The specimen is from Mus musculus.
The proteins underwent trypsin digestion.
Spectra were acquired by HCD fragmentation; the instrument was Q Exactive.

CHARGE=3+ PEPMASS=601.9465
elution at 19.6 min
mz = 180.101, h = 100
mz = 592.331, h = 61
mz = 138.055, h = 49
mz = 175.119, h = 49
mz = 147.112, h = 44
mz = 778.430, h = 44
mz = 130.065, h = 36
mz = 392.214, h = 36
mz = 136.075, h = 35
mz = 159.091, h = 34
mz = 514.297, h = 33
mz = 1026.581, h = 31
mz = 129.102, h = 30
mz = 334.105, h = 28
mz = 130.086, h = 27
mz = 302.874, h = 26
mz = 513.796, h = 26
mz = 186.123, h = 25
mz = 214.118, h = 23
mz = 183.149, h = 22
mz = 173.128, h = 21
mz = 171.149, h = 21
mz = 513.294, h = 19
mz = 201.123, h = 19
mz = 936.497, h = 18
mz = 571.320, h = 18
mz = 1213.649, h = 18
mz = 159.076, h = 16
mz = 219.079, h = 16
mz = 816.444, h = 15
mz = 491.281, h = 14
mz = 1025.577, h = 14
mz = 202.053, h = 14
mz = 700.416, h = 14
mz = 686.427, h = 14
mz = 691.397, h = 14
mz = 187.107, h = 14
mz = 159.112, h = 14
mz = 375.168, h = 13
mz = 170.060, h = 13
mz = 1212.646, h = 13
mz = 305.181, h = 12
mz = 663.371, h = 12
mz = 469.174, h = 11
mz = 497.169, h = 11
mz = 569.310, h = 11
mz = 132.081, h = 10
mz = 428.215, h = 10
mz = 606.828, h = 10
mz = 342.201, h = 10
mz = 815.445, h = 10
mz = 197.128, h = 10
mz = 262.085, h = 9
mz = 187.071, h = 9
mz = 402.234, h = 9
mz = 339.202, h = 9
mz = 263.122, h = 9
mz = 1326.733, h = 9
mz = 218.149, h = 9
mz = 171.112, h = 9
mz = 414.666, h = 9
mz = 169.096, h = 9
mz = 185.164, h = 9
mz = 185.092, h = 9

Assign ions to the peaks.
147.112 is y1 +K | 218.149 is y2 +A | 305.181 is y3 +S | 392.214 is y4 +S | 491.281 is y5 +V | 592.331 is y6 +T | 691.397 is y7 +V | 778.430 is y8 +S | 936.497 is y10 +GT | 219.079 is b2 +AM(+15.99) | 334.105 is b3 +D | 497.169 is b4 +Y | 129.102 is y1-H2O | 130.086 is y1-NH3 | 201.123 is y2-NH3 | 469.174 is a4 | 136.075 is immonium Y | 159.091 is immonium W

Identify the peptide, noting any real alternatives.
AM(+15.99)DYWGQGTSVTVSSAK, 0.99

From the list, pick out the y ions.
y1, y2, y3, y4, y5, y6, y7, y8 and y10.